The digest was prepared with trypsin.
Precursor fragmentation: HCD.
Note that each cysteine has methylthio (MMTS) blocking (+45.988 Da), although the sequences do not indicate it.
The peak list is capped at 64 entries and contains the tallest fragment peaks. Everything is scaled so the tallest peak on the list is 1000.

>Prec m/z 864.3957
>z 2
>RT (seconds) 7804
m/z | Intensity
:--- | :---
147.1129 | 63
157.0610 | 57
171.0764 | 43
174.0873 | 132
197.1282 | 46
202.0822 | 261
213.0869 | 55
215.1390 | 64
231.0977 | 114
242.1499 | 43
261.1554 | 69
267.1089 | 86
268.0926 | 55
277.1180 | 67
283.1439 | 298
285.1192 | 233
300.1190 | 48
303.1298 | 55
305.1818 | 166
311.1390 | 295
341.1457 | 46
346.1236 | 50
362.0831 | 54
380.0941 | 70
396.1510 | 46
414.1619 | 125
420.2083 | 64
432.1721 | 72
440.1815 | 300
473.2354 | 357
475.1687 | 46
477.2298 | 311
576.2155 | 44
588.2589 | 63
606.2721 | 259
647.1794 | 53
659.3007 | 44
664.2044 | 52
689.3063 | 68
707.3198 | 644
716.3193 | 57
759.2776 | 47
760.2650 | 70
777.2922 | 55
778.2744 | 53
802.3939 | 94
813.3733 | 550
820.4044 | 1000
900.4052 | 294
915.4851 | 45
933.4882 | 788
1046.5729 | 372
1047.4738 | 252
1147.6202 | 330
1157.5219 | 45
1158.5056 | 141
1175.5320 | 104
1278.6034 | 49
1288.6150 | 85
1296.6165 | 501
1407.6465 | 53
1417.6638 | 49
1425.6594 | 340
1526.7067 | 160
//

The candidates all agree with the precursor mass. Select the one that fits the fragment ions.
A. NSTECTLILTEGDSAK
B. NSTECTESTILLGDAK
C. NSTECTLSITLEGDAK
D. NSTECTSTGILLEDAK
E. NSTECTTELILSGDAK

NSTECTLILTEGDSAK, option A.

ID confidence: 99%
Peak identities:
147.1129,y_1
174.0873,a_2
197.1282,internal-TL-H2O
202.0822,b_2
213.0869,internal-TE-H2O
215.1390,internal-TL
231.0977,internal-TE
285.1192,b_3-H2O
303.1298,b_3
305.1818,y_3
362.0831,internal-TEC-H2O
380.0941,internal-TEC
414.1619,b_4-H2O
420.2083,y_4
432.1721,b_4
477.2298,y_5
588.2589,y_6-H2O
606.2721,y_6
664.2044,b_6-H2O
689.3063,y_7-H2O
707.3198,y_7
777.2922,b_7-H2O
778.2744,b_7-NH3
802.3939,y_8-H2O
820.4044,y_8
915.4851,y_9-H2O
933.4882,y_9
1046.5729,y_10
1147.6202,y_11
1278.6034,y_12-H2O
1296.6165,y_12
1407.6465,y_13-H2O
1425.6594,y_13
1526.7067,y_14